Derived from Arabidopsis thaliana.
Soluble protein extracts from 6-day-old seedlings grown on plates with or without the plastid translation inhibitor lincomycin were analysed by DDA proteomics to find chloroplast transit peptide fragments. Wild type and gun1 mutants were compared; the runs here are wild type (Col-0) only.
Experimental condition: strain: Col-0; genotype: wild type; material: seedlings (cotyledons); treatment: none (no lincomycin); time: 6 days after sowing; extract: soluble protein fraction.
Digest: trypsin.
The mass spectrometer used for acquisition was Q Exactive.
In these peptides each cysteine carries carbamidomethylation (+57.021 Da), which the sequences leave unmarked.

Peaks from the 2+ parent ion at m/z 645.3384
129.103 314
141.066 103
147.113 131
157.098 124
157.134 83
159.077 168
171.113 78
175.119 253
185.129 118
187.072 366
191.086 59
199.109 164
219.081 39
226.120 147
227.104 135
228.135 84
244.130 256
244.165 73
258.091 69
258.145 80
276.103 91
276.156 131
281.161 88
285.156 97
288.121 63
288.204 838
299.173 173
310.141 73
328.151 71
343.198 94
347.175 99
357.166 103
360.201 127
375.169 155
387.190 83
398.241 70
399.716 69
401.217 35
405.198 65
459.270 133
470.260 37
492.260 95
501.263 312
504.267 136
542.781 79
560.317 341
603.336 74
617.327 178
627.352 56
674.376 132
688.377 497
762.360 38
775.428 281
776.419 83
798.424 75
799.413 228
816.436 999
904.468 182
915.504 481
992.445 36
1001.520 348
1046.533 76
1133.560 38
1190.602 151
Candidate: VGSMVQQTVNAR, probability 99%
Mods: none
Monoisotopic mass: 1288.6558 Da
Error: +5.0 ppm
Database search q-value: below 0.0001
Protein match: Aldehyde dehydrogenase family 7 member B4 (ALDH7B4, Q9SYG7)
Residues: 248-259
Observed mass: 1288.662 Da
Identified fragments: 129.103 is a2; 157.098 is b2; 175.119 is y1; 191.086 is internal SM-CO; 219.081 is internal SM; 226.120 is b3-H2O; 228.135 is internal VQ; 244.130 is b3; 258.091 is internal GSM-H2O; 276.103 is internal GSM; 285.156 is internal VNA; 347.175 is a4; 360.201 is y3; 375.169 is b4; 399.716 is y7-H2O++; 459.270 is y4; 560.317 is y5; 688.377 is y6; 798.424 is y7-H2O; 799.413 is y7-NH3; 816.436 is y7; 915.504 is y8; 1046.533 is y9; 1190.602 is y11